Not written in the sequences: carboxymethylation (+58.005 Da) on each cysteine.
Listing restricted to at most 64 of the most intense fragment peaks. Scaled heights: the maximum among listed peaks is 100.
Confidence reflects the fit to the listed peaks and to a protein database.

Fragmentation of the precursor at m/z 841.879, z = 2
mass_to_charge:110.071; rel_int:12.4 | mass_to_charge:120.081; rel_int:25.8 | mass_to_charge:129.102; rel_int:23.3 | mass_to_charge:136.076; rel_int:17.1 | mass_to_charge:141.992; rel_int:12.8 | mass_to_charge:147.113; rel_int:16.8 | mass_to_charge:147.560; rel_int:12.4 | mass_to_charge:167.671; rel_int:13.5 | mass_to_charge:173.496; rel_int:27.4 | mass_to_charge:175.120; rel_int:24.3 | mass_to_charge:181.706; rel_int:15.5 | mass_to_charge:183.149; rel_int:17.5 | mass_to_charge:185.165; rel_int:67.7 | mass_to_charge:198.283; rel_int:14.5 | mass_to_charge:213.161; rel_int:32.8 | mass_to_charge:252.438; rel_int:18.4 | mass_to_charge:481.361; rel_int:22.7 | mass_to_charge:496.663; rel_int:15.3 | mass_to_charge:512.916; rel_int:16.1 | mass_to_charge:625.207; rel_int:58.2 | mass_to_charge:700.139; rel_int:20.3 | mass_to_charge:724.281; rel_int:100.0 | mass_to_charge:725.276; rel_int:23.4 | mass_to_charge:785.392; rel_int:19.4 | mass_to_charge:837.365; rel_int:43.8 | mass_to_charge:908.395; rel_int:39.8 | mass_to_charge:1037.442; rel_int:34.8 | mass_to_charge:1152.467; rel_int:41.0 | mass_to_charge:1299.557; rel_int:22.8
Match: VLGNFDEAIVCCQR [0.99]
PTMs: only the fixed ones; Elemental formula: C70H111N19O25S2; Calculated monoisotopic mass: 1681.7440 Da; Explained intensity: 61%; Bond coverage: 9 of 13; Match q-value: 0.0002; Neutral mass: 1681.743 Da; Order not fixed by the main ion series: V1-L2, G3-N4, C11-Q13
Labelled peaks: imm(F) = 120.081; y1 = 175.120; a2 = 185.165; b2 = 213.161; y4 = 625.207; y5 = 724.281; y6 = 837.365; y7 = 908.395; y8 = 1037.442; y9 = 1152.467; y10 = 1299.557

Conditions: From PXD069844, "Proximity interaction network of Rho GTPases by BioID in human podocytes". Species: Homo sapiens. Sample details: material: immortalized podocytes, streptavidin pulldown; treatment: BioID bait Rac1; genotype: nucleotide-free mutant. The protein sample was treated with trypsin for digestion. The mass spectrometer used for acquisition was Orbitrap Fusion.